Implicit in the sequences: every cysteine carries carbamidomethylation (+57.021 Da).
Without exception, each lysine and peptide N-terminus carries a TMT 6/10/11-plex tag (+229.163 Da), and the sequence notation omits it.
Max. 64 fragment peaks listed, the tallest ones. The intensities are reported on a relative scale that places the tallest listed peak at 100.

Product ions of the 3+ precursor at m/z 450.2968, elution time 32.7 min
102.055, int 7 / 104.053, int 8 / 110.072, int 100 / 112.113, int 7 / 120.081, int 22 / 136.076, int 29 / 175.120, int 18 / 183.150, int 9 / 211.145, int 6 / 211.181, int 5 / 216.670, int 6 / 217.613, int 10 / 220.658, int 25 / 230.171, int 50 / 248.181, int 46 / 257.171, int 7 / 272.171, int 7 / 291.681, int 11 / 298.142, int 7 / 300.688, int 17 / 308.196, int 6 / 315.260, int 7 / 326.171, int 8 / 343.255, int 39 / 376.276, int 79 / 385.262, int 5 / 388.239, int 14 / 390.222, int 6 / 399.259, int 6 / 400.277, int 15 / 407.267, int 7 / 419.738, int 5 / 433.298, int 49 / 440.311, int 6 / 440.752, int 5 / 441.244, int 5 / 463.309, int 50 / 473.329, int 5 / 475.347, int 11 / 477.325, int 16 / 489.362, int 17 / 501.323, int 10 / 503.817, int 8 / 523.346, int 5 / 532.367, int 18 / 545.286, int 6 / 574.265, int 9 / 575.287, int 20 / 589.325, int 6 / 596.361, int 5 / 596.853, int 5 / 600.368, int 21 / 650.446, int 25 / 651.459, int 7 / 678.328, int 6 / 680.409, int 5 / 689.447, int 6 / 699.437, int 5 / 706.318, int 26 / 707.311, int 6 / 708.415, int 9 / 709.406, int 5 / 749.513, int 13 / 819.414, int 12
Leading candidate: IPPLVHSK (99%)
PTMs: only the fixed ones; Backbone bonds with an ion: 6 of 7; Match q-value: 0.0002; Precursor neutral mass: 1347.869 Da
Peak identities: 376.276: y_1 | 463.309: y_2 | 600.368: y_3 | 300.688: y_3 2+ | 699.437: y_4 | 503.817: y_7 2+ | 343.255: b_1 | 440.311: b_2 | 650.446: b_4 | 749.513: b_5 | 291.681: y_3-H2O 2+ | 315.260: a_1 | 308.196: int. PPL | 407.267: int. PPLV | 110.072: H immonium | 230.171: intact tag

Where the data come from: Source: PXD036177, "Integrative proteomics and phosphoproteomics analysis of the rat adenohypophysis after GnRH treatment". The sample is from Rattus norvegicus. Sample details: material: adenohypophysis; multiplexed conditions: negative control and GnRH (gonadorelin) treated. Digested with trypsin. MS2 spectra: HCD, acquired on Q Exactive HF.